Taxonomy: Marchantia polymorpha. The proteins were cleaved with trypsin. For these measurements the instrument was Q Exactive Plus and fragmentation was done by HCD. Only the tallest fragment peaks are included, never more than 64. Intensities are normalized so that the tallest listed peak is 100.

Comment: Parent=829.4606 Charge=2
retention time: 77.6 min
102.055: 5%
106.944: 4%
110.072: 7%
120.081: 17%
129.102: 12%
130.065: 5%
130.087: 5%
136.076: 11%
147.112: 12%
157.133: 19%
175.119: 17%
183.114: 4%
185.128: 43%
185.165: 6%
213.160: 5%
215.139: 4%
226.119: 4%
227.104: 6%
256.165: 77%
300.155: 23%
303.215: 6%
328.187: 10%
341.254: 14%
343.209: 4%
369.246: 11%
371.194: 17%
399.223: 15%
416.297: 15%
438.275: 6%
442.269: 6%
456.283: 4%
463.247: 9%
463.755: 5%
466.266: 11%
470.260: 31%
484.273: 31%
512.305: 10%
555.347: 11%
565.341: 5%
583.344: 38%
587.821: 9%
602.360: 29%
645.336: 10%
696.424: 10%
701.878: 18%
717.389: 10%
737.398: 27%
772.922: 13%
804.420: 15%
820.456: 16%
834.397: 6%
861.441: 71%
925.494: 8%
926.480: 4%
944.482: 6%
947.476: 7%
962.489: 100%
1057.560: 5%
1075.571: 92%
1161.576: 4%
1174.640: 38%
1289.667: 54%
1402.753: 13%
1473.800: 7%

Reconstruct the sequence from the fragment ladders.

The precursor at m/z 829.4606, charge 2+, has a neutral mass of 1656.907 Da.

y ions in order from the C-terminus, measured from water plus a proton (19.018):
y1 147.112: +128.094 = K
y2 303.215: +156.103 = R
y3 416.297: +113.082 = L/I
y? 602.360: +186.063 = possibly W, or A + D, or E + G
y? 717.389: +115.029 = D
y? 804.420: +87.031 = S
y? 861.441: +57.021 = G
y? 962.489: +101.048 = T
y? 1075.571: +113.082 = L/I
y? 1174.640: +99.069 = V
y? 1289.667: +115.027 = D
y? 1402.753: +113.086 = L/I
y? 1473.800: +71.047 = A
Remaining mass between the last y ion and MH+: 184.11 = possibly A + L/I

b series (read from the N-terminus; start 1.007, a proton):
b2 185.128: +184.121 = possibly A + L/I
b3 256.165: +71.037 = A
b4 369.246: +113.081 = L/I
b5 484.273: +115.027 = D
b6 583.344: +99.071 = V
b7 696.424: +113.080 = L/I

Putting the steps together: [gap 184.121]ALDVLTGSD[gap 186.063]LRK. This is not a full sequence. Read L as L or I.

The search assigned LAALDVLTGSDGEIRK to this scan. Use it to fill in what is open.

Gap 184.121 -> LA (184.121)
Gap 186.063 -> GE (186.064)
Peptide mass: 1656.905 Da (calculated).

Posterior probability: 0.99
Peak annotations:
Imm-E	102.055
y1-H2O	129.102
y1-NH3	130.087
y1	147.112
a2	157.133
b2	185.128
internal VL-CO	185.165
internal VL	213.160
internal LT	215.139
b3	256.165
internal ALD	300.155
y2	303.215
internal LDV	328.187
a4	341.254
b4	369.246
internal AALD	371.194
internal ALDV	399.223
y3	416.297
a5	456.283
b5-H2O	466.266
b5	484.273
a6	555.347
b6	583.344
y11++	587.821
y5	602.360
y12++	645.336
b7	696.424
y13++	701.878
y6	717.389
y14++	737.398
y15++	772.922
y7	804.420
precursor-H2O++	820.456
y8	861.441
y9-H2O	944.482
y9	962.489
y10-H2O	1057.560
y10	1075.571
y11	1174.640
y12	1289.667
y13	1402.753
y14	1473.800